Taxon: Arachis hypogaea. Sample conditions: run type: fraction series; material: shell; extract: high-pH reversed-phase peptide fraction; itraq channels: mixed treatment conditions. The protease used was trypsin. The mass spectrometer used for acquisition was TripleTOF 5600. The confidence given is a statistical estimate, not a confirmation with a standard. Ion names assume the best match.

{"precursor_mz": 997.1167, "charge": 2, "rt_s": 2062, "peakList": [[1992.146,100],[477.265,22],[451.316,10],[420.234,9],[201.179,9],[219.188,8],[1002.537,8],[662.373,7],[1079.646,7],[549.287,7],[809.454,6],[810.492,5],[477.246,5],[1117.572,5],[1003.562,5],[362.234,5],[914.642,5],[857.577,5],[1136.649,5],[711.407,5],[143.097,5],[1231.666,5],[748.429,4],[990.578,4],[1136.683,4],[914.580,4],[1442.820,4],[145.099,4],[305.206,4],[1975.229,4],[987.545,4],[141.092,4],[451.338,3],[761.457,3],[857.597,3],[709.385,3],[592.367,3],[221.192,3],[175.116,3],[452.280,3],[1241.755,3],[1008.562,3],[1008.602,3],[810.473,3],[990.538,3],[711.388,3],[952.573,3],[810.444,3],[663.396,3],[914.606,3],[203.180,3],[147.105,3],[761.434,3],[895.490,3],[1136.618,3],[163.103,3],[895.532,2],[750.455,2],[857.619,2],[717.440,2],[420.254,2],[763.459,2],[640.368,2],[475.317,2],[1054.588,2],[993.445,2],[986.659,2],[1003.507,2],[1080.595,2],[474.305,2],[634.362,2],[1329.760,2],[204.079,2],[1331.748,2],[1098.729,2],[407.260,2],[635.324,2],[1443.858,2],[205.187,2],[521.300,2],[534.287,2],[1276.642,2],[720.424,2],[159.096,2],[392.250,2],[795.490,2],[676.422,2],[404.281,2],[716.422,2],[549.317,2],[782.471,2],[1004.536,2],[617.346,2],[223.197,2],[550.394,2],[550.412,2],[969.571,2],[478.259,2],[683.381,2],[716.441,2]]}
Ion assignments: y1 +K[iTRAQ8plex] = 451.316 | y2 +V = 550.394 | y5 +PPL = 857.577 | y6 +G = 914.606 | y8 +LA = 1098.729 | b1 +[iTRAQ8plex]-G = 362.234 | b2 +N[Deamidated] = 477.265 | b3 +G = 534.287 | b4 +T = 635.324 | b5 +I = 748.429 | b6 +F = 895.490 | b7 +L = 1008.562 | b9 +AG = 1136.618 | y12-NH3²⁺ = 750.455 | b7-H2O = 990.538 | a5 = 720.424
Hits:
#1 [iTRAQ8plex]-GN[Deamidated]GTIFLAGPPLVK[iTRAQ8plex] [99%]
Chemical formula: C79[13C]14H153N21[15N]2O24 | Calculated monoisotopic mass: 1992.1869 Da | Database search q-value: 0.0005 | Source protein: methylcrotonoyl-CoA carboxylase (Ahy_B10g103347, A0A444X3D6) | Position in protein: 251-264 | Taxon: Arachis hypogaea | Measured neutral mass: 1992.219 Da | Stretches of unproven order: P10-L12